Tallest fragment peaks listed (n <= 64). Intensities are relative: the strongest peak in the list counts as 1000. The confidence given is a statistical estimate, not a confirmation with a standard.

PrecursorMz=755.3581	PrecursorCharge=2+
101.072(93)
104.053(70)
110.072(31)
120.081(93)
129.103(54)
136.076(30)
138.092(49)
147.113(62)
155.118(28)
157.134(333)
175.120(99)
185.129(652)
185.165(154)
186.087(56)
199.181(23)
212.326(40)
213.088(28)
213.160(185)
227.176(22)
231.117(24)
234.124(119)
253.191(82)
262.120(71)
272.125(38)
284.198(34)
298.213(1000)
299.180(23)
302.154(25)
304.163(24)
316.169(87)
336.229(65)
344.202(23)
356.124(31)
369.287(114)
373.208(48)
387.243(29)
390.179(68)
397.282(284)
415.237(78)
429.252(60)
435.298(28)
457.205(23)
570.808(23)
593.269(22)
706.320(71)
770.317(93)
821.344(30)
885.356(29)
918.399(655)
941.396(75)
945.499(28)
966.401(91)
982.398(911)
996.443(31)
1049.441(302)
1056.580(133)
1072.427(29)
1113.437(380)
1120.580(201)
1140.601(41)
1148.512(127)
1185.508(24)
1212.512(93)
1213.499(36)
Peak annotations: 175.120 = y1; 304.163 = y2; 770.317 = y6; 885.356 = y7; 982.398 = y8; 1113.437 = y9; 1212.512 = y10; 185.129 = b2; 298.213 = b3; 397.282 = b4; 706.320 = y6-CH4SO; 821.344 = y7-CH4SO; 918.399 = y8-CH4SO; 1049.441 = y9-CH4SO; 1148.512 = y10-CH4SO; 157.134 = a2; 369.287 = a4; 185.165 = LV-CO internal; 199.181 = IL-CO internal; 213.088 = PD internal; 213.160 = LV internal; 227.176 = IL internal; 231.117 = VM internal; 344.202 = LVM internal; 104.053 = M immonium
Candidates:
- AILVMPDTM[Oxidation]SMER [toss-up]
- AILVMPDTMSM[Oxidation]ER [toss-up]
The doubt is over which residue is modified.

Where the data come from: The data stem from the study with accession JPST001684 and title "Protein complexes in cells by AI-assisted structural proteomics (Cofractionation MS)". The sample derives from Bacillus subtilis subsp. subtilis str. 168. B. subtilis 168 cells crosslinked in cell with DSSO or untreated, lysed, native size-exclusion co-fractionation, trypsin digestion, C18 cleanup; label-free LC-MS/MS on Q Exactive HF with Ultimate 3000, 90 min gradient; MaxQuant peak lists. Experimental condition: strain: 168. The proteins had been digested by trypsin.